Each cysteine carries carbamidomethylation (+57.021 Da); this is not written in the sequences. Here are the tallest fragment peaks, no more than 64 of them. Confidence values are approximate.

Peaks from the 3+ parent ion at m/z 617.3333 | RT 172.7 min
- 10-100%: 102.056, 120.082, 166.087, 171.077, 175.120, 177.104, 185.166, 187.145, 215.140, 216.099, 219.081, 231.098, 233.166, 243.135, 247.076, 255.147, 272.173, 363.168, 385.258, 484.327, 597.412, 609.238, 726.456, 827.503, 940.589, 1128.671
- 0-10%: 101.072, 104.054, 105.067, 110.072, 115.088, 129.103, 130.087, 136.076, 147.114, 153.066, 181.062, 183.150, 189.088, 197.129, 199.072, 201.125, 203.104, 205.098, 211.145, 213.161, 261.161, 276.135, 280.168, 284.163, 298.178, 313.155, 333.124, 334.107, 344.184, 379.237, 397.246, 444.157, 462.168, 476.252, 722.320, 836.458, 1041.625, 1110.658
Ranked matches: {"DMSQFISTLTELVLPR": "99%"}
Formula: C82H136N20O26S
Theoretical neutral mass: 1848.9655 Da
Matched intensity: 87%
Cleavages seen: 13 of 15
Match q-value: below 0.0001
Source protein: Large ribosomal subunit protein uL5m (CAALFM_C207680WA, A0A1D8PHY2)
Organism: Candida albicans
Measured neutral mass: 1848.978 Da
Ion assignments:
mz,ion
101.072,imm Q
102.056,imm E
104.054,imm M
120.082,imm F
171.077,internal ST-H2O
175.120,y1
183.150,internal LP-CO
185.166,internal LV-CO
187.145,internal TL-CO
189.088,internal ST
197.129,internal TL-H2O
201.125,internal IS
203.104,internal TE-CO
211.145,internal LP
213.161,internal LV
215.140,internal TL
216.099,internal SQ
219.081,a2
231.098,internal TE
233.166,internal FI-CO
243.135,internal EL
247.076,b2
255.147,y2-NH3
261.161,internal FI
272.173,y2
276.135,internal QF
334.107,b3
344.184,internal LTE
363.168,internal SQF
385.258,y3
444.157,b4-H2O
462.168,b4
476.252,internal SQFI
484.327,y4
597.412,y5
609.238,b5
722.320,b6
726.456,y6
827.503,y7
940.589,y8
1110.658,y10-H2O
1128.671,y10

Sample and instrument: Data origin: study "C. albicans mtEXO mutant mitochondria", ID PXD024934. The sample was prepared from Candida albicans. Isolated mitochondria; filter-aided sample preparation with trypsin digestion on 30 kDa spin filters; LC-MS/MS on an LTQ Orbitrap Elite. Recorded for this sample: material: isolated mitochondria; extract: FASP trypsin digest. enzyme=trypsin. The measurements used LTQ Orbitrap Elite as the mass spectrometer and HCD for fragmentation.